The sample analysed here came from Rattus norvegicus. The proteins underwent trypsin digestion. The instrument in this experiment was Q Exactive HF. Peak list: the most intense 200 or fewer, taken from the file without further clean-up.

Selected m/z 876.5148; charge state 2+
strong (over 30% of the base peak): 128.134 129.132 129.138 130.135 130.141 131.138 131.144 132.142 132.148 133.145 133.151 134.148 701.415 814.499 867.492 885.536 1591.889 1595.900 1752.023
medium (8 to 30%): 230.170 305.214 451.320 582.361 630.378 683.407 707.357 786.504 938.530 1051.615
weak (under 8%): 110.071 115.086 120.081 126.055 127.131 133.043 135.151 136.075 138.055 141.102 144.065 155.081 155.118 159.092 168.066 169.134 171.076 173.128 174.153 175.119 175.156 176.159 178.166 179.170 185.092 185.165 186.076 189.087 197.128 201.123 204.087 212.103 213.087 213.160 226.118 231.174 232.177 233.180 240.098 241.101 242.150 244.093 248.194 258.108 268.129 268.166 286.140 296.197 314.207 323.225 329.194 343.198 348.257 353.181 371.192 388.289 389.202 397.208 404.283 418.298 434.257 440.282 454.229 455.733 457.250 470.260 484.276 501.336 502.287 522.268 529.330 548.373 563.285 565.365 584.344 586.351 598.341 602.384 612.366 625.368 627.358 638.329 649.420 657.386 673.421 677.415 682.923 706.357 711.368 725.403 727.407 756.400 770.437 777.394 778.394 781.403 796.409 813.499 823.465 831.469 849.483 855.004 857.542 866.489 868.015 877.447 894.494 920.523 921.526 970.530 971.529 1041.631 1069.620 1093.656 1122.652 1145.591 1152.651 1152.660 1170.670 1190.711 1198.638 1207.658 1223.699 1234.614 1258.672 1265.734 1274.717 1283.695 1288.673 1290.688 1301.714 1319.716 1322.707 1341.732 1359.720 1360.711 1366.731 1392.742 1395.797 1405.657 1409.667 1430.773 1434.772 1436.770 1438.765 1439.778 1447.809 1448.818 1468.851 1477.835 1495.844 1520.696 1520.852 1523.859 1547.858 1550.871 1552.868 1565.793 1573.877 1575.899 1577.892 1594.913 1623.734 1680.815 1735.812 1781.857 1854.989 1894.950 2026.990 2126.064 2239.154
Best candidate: (+304.21)-E(-18.01)ITALAPSTMK(+304.21)
P(correct): 0.85
Elemental formula: C66[13C]14H136N14[15N]4O22S
Theoretical neutral mass: 1751.0148 Da
Precursor error: +0.1 ppm
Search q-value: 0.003
Neutral mass: 1751.015 Da
Peaks accounted for: [(127.131, "reporter ion"), (128.134, "reporter ion"), (129.132, "reporter ion"), (129.138, "reporter ion"), (130.135, "reporter ion"), (130.141, "reporter ion"), (131.138, "reporter ion"), (131.144, "reporter ion"), (132.142, "reporter ion"), (132.148, "reporter ion"), (133.145, "reporter ion"), (133.151, "reporter ion"), (134.148, "reporter ion"), (135.151, "reporter ion"), (171.076, "ST-H2O internal"), (185.092, "PS internal"), (189.087, "ST internal"), (268.129, "PST-H2O internal"), (286.140, "PST internal"), (305.214, "whole tag"), (451.320, "y1"), (501.336, "a2"), (529.330, "b2"), (582.361, "y2"), (602.384, "a3"), (612.366, "b3-H2O"), (630.378, "b3"), (673.421, "a4"), (683.407, "y3"), (701.415, "b4"), (770.437, "y4"), (786.504, "a5"), (814.499, "b5"), (849.483, "y5-H2O"), (857.542, "a6"), (867.492, "y5"), (885.536, "b6"), (920.523, "y6-H2O"), (921.526, "y6-H2O isotope"), (938.530, "y6"), (1041.631, "a8"), (1051.615, "y7"), (1069.620, "b8"), (1122.652, "y8"), (1152.660, "b9-H2O"), (1170.670, "b9"), (1223.699, "y9"), (1283.695, "b10-H2O"), (1301.714, "b10"), (1752.023, "parent")]